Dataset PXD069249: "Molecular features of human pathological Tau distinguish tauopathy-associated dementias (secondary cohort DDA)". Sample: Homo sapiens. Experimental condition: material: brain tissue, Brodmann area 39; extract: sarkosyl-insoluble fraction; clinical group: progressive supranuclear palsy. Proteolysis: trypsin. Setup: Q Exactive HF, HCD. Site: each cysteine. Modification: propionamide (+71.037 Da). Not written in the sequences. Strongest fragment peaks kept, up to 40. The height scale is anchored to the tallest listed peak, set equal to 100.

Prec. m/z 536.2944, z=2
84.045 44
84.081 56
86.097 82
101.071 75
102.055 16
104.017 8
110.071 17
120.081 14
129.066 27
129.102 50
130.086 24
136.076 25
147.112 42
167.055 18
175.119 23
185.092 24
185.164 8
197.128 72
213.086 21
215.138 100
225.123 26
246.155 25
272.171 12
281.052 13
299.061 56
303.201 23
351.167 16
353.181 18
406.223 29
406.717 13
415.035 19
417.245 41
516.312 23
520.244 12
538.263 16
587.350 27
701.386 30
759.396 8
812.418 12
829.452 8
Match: EIQNAVNGVK
Match confidence: 99%
Competing matches: -
Elemental formula: C45H78N14O16
Calculated mass: 1070.5720 Da
Precursor mass error: +2.1 ppm
Matched intensity: 62%
Backbone bonds with an ion: 7 of 9
Taxon: Homo sapiens
Measured neutral mass: 1070.574 Da
Order taken from the database: E1-I2, G8-V9
Peak annotations: {"imm E-H2O": 84.045, "imm K-NH3": 84.081, "imm L/I": 86.097, "imm Q": 101.071, "a1": 102.055, "y1-H2O": 129.102, "y1-NH3": 130.086, "y1": 147.112, "a2": 215.138, "b2-H2O": 225.123, "y3": 303.201, "b3-H2O": 353.181, "y8-NH3++": 406.717, "y4": 417.245, "y5": 516.312, "b5-H2O": 538.263, "y6": 587.350, "y7": 701.386, "y8-NH3": 812.418, "y8": 829.452}